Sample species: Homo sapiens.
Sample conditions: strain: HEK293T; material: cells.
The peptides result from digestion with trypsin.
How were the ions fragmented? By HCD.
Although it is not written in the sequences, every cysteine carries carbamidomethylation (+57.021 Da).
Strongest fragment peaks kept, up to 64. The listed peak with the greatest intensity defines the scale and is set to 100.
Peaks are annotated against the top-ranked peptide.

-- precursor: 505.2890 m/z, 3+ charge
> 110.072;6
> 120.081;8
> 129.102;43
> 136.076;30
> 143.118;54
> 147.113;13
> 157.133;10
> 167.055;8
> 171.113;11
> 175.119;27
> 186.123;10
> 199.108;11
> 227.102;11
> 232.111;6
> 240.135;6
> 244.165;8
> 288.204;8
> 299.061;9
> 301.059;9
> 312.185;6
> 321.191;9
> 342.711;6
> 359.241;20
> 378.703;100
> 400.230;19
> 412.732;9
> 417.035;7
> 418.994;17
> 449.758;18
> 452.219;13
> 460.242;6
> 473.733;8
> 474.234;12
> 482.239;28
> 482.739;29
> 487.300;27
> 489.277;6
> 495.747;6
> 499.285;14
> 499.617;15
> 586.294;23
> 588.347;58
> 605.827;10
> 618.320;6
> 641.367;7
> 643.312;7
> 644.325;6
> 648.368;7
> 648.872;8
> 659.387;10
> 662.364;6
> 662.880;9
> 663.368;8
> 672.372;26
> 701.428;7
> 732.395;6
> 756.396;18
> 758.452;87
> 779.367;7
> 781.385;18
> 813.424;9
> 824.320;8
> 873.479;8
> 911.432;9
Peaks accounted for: 175.12 = y1+, 288.20 = y2+, 359.24 = y3+, 487.30 = y4+, 588.35 = y5+, 701.43 = y6+, 758.45 = y7+, 873.48 = y8+, 672.37 = y12++, 171.11 = b2+, 641.37 = b6+, 321.19 = b6++, 756.40 = b7+, 378.70 = b7++, 813.42 = b8+, 663.37 = y12-H2O++, 312.19 = b6-H2O++, 143.12 = a2+, 499.29 = prec-H2O+++, 499.62 = prec-NH3+++
Top candidate: GLGRKEN[+0.9840]GITQALR [0.99]
Modified residues: deamidation on N7; Theoretical neutral mass: 1512.8372 Da; Error: +5.2 ppm; Source protein: G patch domain-containing protein 4 (GPATCH4, Q5T3I0); Protein positions: 29-42; Organism: Homo sapiens; Precursor neutral mass: 1512.845 Da; Stretches of unproven order: G1-L2, G3-E6